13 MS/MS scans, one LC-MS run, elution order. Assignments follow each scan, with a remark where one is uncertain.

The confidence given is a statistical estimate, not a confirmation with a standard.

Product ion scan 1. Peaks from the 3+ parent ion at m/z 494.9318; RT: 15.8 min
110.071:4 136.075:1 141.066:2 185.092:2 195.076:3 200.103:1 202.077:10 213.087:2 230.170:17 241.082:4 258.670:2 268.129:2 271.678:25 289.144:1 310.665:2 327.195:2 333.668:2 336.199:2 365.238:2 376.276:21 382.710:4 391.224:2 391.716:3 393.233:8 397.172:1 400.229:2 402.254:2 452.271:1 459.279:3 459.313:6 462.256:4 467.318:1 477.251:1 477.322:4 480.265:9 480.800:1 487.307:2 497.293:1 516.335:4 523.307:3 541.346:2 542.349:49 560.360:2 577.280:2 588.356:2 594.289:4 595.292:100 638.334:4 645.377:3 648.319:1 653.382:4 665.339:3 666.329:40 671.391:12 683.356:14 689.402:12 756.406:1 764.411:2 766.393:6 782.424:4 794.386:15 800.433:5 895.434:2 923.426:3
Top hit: (tmt)-YSDAQET(-h2o)TK(tmt), probability 75%; or (tmt)-YSDAQETT(-h2o)K(tmt), probability 10%
Neutral mass: 1481.774 Da
Interpreted peaks for the leading candidate: y1 +K(tmt) = 376.276, y2 +T = 477.322, y3 +T(-h2o) = 560.360, y4 +E = 689.402, b1 +(tmt)-Y = 393.233, b2 +S = 480.265, b3 +D = 595.292, b4 +A = 666.329, b5 +Q = 794.386, b6 +E = 923.426, y2-18 = 459.313, y3-18 = 542.349, y3-18^2+ = 271.678, y4-18 = 671.391, y4-18^2+ = 336.199, y5-17 = 800.433, y5-18^2+ = 400.229, b2-18 = 462.256, b3-18 = 577.280, b4-18 = 648.319, a1 = 365.238, a2 = 452.271, a4 = 638.334, a5 = 766.393, a6 = 895.434, internal-T(-h2o)T = 185.092, internal-ET(-h2o)-18 = 195.076, internal-AQ = 200.103, internal-ET(-h2o) = 213.087, imm Y = 136.075, cleaved tag = 230.170

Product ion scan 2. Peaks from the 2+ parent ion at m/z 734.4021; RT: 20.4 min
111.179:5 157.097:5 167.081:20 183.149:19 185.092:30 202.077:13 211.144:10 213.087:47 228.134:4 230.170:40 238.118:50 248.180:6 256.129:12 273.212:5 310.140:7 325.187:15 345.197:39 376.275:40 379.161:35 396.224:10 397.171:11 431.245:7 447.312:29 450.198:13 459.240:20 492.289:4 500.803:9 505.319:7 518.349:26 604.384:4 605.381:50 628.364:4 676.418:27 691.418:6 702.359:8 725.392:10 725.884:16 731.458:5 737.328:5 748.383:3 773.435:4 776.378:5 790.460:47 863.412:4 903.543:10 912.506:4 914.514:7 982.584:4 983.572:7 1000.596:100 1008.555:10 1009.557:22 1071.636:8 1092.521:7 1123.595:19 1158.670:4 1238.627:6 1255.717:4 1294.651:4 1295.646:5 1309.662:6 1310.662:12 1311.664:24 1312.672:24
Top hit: (tmt)-DNPGYSVEK(tmt) isolated at M+1, probability 80%
Neutral mass: 1466.790 Da (M+1 peak)
Interpreted peaks: y1 +K(tmt) = 376.275, y2 +E = 505.319, y3 +V = 604.384, y4 +S = 691.418, y7 +PGY = 1008.555, b1 +(tmt)-D = 345.197, b2 +N = 459.240, b5 +PGY = 776.378, b6 +S = 863.412, a2 = 431.245, a5 = 748.383, cleaved tag = 230.170, y7 iso1 = 1009.557

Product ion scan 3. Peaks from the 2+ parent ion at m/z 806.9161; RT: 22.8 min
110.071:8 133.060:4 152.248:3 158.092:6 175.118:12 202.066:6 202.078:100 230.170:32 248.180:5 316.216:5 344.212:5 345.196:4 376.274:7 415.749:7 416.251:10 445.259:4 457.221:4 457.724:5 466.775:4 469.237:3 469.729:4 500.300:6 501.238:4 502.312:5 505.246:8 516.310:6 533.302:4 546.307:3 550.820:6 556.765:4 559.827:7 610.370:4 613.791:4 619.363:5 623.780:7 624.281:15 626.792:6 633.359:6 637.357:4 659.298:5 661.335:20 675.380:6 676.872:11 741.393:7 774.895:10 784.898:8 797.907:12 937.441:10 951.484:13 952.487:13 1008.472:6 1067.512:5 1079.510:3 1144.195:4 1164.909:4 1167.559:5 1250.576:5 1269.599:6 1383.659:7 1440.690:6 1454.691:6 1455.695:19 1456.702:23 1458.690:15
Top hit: (tmt)-NTTDFEAASTVAR isolated at M+1, probability 99%
Modifications: a TMT 6/10/11-plex tag on the N-terminus; Elemental formula: C65[13C]4H111N18[15N]O25; Matched intensity: 27%; Neutral mass: 1611.818 Da (M+1 peak)
Interpreted peaks: y1 +R = 175.118, y5 = 533.302, y7 +AA = 675.380, y9 +FE = 951.484, y11 +TD = 1167.559, b1 +(tmt)-N = 344.212, b2 +T = 445.259, b3 +T = 546.307, b4 +D = 661.335, b6 +FE = 937.441, b7 +A = 1008.472, b8 +A = 1079.510, y1-17 = 158.092, b10-17 = 1250.576, a1 = 316.216, cleaved tag = 230.170, y9 iso1 = 952.487

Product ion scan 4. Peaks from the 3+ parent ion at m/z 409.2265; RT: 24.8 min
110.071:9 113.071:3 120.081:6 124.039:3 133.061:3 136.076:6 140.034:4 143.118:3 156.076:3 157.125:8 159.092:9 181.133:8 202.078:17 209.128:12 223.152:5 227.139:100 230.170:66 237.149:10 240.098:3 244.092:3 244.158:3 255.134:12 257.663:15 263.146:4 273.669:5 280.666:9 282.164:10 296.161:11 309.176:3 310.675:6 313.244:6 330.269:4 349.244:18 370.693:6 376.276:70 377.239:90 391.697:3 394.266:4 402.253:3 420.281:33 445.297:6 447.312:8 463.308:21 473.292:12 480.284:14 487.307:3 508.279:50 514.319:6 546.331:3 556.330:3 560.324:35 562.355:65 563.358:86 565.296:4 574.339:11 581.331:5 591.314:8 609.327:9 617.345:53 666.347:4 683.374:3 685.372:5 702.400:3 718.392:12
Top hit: (tmt)-FMTGD(-h2o)SK(tmt), probability 80%; or (tmt)-FMTGDS(-h2o)K(tmt), probability 10%
Neutral mass: 1224.658 Da
Interpreted peaks for the leading candidate: y1 +K(tmt) = 376.276, y2 +S = 463.308, y3 +D(-h2o) = 560.324, y3^2+ = 280.666, y4 +G = 617.345, y4^2+ = 309.176, y5 +T = 718.392, b1 +(tmt)-F = 377.239, b2 +M = 508.279, b3 +T = 609.327, b4 +G = 666.347, y2-18 = 445.297, y2-18^2+ = 223.152, b3-18 = 591.314, a1 = 349.244, a2 = 480.284, a3 = 581.331, imm F = 120.081, cleaved tag = 230.170

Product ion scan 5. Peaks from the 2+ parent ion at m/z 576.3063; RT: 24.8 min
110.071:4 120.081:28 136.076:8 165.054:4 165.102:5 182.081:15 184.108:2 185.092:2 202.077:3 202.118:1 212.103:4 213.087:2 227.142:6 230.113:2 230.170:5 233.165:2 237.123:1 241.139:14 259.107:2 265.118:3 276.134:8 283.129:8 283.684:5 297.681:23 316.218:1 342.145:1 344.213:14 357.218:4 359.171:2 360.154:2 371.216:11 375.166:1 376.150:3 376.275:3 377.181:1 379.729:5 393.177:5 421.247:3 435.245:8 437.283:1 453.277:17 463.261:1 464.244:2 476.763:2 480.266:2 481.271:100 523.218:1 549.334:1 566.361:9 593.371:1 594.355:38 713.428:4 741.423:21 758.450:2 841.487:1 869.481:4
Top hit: (tmt)-NHIFQTY, probability 99%
Modifications: a TMT 6/10/11-plex tag on the N-terminus; Elemental formula: C51[13C]4H79N12[15N]O14; Matched intensity: 77%; Neutral mass: 1150.598 Da; Specificity: one end was not made by the enzyme
Interpreted peaks: y1 +Y = 182.081, y2 +T = 283.129, b1 +(tmt)-N = 344.213, b2 +H = 481.271, b3 +I = 594.355, b4 +F = 741.423, b4^2+ = 371.216, b5 +Q = 869.481, b5^2+ = 435.245, y2-18 = 265.118, y3-18 = 393.177, b2-18 = 463.261, b2-17 = 464.244, b6-18^2+ = 476.763, a1 = 316.218, a2 = 453.277, a3 = 566.361, a4 = 713.428, a5 = 841.487, internal-QT-28 = 202.118, internal-QT-18 = 212.103, internal-QT = 230.113, internal-FQ = 276.134, internal-FQT-18 = 359.171, internal-FQT = 377.181, imm H = 110.071, imm F = 120.081, imm Y = 136.076, cleaved tag = 230.170

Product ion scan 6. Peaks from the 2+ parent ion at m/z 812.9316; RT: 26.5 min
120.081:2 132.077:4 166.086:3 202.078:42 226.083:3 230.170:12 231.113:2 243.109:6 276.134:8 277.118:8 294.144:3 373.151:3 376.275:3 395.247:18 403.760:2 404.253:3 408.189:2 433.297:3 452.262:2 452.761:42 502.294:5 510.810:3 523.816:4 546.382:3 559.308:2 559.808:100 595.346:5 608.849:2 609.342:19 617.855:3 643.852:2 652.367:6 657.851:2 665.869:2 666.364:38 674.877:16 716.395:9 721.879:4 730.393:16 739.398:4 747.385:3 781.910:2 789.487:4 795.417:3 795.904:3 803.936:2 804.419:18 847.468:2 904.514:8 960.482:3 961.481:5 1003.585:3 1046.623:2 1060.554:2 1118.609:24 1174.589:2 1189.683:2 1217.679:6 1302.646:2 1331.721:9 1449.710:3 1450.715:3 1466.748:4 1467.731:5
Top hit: (tmt)-SK(tmt)DDVDVNQF, probability 99%
Modifications: a TMT 6/10/11-plex tag on the N-terminus and a TMT 6/10/11-plex tag on K2; Elemental formula: C65[13C]8H115N15[15N]2O24; Matched intensity: 57%; Neutral mass: 1623.849 Da; Specificity: one end was not made by the enzyme
Interpreted peaks: y1 +F = 166.086, y2 +Q = 294.144, y3 +N = 408.189, b3 +(tmt)-SK(tmt)D = 789.487, b4 +D = 904.514, b5 +V = 1003.585, b5^2+ = 502.294, b6 +D = 1118.609, b6^2+ = 559.808, b7 +V = 1217.679, b7^2+ = 609.342, b8 +N = 1331.721, b8^2+ = 666.364, b9^2+ +Q = 730.393, y2-18 = 276.134, y2-17 = 277.118, b8-17^2+ = 657.851, b9-17^2+ = 721.879, a7 = 1189.683, p-17^2+ = 804.419, internal-NQ = 243.109, imm F = 120.081, cleaved tag = 230.170

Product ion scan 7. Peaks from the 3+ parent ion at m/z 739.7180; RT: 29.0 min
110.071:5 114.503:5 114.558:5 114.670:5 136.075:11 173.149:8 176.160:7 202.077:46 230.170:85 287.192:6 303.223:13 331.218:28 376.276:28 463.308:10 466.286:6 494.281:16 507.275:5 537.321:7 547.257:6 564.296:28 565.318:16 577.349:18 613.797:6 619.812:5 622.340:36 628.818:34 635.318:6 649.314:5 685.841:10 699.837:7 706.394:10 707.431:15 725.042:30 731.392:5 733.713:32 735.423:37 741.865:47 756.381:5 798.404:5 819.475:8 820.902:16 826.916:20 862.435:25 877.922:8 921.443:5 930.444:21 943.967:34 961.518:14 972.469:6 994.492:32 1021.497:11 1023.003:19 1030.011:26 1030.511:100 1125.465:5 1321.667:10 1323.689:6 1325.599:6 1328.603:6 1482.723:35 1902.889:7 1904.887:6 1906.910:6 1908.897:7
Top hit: not identified
Neutral mass: 2216.132 Da

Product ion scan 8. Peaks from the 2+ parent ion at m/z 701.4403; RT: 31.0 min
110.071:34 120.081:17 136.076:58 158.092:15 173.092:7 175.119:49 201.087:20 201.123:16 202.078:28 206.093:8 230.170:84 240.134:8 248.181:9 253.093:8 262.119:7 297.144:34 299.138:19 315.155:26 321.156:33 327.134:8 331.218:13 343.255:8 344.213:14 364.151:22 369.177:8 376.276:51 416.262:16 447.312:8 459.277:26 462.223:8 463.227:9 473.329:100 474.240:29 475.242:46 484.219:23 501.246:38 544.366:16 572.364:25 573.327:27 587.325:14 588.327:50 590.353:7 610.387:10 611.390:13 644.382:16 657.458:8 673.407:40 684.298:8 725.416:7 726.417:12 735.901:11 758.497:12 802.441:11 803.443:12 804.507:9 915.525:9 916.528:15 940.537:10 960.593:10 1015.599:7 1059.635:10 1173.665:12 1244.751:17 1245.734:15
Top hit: (tmt)-ISVN(deam)TPIAK(tmt), probability 65%
Neutral mass: 1400.866 Da
Interpreted peaks: y1 +K(tmt) = 376.276, y2 +A = 447.312, y5 +TPI = 758.497, y8 +SVN(deam) = 1059.635, b1 +(tmt)-I = 343.255, b4 +SVN(deam) = 644.382, cleaved tag = 230.170

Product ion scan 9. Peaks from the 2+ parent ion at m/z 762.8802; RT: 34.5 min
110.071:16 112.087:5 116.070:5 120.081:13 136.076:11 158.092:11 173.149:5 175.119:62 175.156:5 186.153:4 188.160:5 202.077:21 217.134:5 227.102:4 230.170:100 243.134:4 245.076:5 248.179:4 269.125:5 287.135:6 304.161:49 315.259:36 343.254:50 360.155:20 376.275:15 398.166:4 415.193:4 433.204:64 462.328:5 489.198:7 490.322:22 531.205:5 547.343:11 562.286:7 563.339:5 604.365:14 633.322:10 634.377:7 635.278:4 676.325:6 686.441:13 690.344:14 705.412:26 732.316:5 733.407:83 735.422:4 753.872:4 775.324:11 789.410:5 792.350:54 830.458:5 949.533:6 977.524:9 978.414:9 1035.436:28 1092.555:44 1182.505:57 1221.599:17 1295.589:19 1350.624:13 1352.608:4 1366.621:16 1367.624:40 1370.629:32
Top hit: (tmt)-LFGGEPFDEER, probability 99%
Modifications: a TMT 6/10/11-plex tag on the N-terminus; Elemental formula: C66[13C]4H102N15[15N]O22; Matched intensity: 73%; Neutral mass: 1523.746 Da; Specificity: one end was not made by the enzyme
Interpreted peaks: y1 +R = 175.119, y2 +E = 304.161, y3 +E = 433.204, y6 +PFD = 792.350, y8 +GE = 978.414, y9 +G = 1035.436, y10 +F = 1182.505, b1 +(tmt)-L = 343.254, b2 +F = 490.322, b3 +G = 547.343, b4 +G = 604.365, b5 +E = 733.407, b6 +P = 830.458, b7 +F = 977.524, b8 +D = 1092.555, b9 +E = 1221.599, y1-17 = 158.092, y2-17 = 287.135, y3-18 = 415.193, y4-17 = 531.205, y6-17 = 775.324, a1 = 315.259, a2 = 462.328, a5 = 705.412, a7 = 949.533, p-18^2+ = 753.872, internal-EP = 227.102, internal-DE = 245.076, internal-PFD = 360.155, internal-EPFD = 489.198, imm R-17 = 112.087, imm F = 120.081, cleaved tag = 230.170

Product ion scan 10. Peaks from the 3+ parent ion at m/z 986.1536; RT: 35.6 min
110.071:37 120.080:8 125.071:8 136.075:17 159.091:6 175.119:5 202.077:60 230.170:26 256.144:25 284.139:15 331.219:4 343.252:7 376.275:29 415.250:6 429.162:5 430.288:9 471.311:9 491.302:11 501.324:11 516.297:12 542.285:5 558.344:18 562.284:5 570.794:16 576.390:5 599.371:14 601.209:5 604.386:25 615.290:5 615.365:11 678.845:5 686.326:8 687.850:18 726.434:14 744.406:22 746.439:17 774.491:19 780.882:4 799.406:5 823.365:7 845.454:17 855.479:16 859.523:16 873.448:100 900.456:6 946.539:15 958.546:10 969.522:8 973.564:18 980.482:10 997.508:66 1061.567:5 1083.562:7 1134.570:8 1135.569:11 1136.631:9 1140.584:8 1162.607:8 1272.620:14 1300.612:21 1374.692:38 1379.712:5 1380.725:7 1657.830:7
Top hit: (tmt)-LQQFLNYQDGQEQHPTLAYNYR isolated at M+1, probability 65%; or (tmt)-LQQFLNYQDGQEQ(deam)HPTLAYNYR, probability 10%; or (tmt)-LQQFLNYQDGQ(deam)EQHPTLAYNYR, probability 10%
Neutral mass: 2955.439 Da (M+1 peak)
Interpreted peaks for the leading candidate: y1 +R = 175.119, y4 +YNY = 615.290, y5 +A = 686.326, y6 +L = 799.406, y7 +T = 900.456, y8 +P = 997.508, y9 +H = 1134.570, b1 +(tmt)-L = 343.252, b2 +Q = 471.311, b3 +Q = 599.371, b4 +F = 746.439, b5 +L = 859.523, b6 +N = 973.564, b7 +Y = 1136.631, b9 +QD = 1379.712, b17^2+ = 1135.569, y8-17 = 980.482, imm H = 110.071, imm F = 120.080, imm Y = 136.075, cleaved tag = 230.170, b9 iso1 = 1380.725

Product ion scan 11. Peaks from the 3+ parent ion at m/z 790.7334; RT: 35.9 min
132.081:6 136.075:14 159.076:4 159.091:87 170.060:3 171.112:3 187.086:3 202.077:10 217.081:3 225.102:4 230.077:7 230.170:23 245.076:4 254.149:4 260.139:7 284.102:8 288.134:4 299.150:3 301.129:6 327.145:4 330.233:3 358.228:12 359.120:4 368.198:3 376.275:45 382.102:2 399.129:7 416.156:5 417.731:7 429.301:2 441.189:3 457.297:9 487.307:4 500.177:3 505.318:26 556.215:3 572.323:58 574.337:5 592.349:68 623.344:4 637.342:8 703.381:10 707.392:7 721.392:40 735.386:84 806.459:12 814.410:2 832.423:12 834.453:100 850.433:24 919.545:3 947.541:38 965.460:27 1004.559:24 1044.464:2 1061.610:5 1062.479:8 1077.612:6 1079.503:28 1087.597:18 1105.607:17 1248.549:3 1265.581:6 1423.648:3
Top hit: (tmt)-QVDYVLGTWN(deam)EEEAEK(tmt) isolated at M+1, probability 75%; or (tmt)-QVDYVLGTWNEEEAEK(tmt) isolated at M+2, probability 15%
Neutral mass: 2369.178 Da (M+1 peak)
Interpreted peaks for the leading candidate: y1 +K(tmt) = 376.275, y2 +E = 505.318, b1 +(tmt)-Q = 358.228, b2 +V = 457.297, b3 +D = 572.323, b4 +Y = 735.386, b5 +V = 834.453, b6 +L = 947.541, b7 +G = 1004.559, b8 +T = 1105.607, y2-18 = 487.307, b8-18 = 1087.597, a1 = 330.233, a2 = 429.301, a4 = 707.392, a5 = 806.459, a6 = 919.545, a8 = 1077.612, internal-GT = 159.076, internal-LG = 171.112, internal-N(deam)E-28 = 217.081, internal-N(deam)E = 245.076, internal-TW-28 = 260.139, internal-TW = 288.134, imm Y = 136.075, imm W = 159.091, cleaved tag = 230.170

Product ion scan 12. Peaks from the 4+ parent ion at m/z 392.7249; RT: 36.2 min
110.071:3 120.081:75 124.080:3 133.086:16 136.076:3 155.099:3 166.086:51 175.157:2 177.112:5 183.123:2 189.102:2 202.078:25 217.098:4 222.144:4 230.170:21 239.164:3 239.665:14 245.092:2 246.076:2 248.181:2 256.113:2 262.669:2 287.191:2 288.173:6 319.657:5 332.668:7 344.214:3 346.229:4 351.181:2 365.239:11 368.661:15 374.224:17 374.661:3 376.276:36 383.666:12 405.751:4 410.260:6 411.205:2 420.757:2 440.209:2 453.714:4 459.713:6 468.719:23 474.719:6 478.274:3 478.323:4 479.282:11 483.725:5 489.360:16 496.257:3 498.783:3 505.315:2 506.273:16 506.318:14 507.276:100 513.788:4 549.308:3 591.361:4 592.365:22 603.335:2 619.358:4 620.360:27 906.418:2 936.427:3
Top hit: (tmt)-GSPAADLSILK(tmt), carrying a calcium ion in place of two protons (+37.947 Da) at an undetermined site, probability 40%
Neutral mass: 1566.870 Da
Interpreted peaks: y1 +K(tmt) = 376.276, y2 +L = 489.360, y6^2+ = 478.274, y7^2+ +A = 513.788, y8^2+ +A = 549.308, b1 +(tmt)-G = 287.191, b2 +S = 374.224, a2 = 346.229, cleaved tag = 230.170

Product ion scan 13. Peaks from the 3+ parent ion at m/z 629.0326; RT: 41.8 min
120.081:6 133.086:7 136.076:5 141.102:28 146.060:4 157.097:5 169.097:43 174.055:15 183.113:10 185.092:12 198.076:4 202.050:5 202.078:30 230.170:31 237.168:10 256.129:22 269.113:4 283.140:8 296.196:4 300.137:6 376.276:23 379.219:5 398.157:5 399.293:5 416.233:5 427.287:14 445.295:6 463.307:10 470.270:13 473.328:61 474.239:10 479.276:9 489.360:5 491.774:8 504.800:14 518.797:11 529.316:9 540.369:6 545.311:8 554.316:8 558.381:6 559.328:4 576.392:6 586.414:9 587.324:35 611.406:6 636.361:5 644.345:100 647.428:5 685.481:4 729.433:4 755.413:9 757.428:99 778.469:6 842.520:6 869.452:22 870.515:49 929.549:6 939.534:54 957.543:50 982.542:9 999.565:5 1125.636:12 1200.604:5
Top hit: unidentified
Neutral mass: 1884.076 Da

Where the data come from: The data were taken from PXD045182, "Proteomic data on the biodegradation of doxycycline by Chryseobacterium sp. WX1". Source species: Chryseobacterium sp. P567. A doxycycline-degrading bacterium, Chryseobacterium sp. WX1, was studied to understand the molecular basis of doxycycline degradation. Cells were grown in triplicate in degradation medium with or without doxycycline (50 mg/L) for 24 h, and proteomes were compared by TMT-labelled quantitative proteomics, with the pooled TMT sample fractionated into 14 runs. Recorded for this sample: strain: WX1; material: cells; time: 24 h; medium: doxycycline degradation medium. Digestion: trypsin. Recorded with HCD fragmentation (instrument: Orbitrap Exploris 480).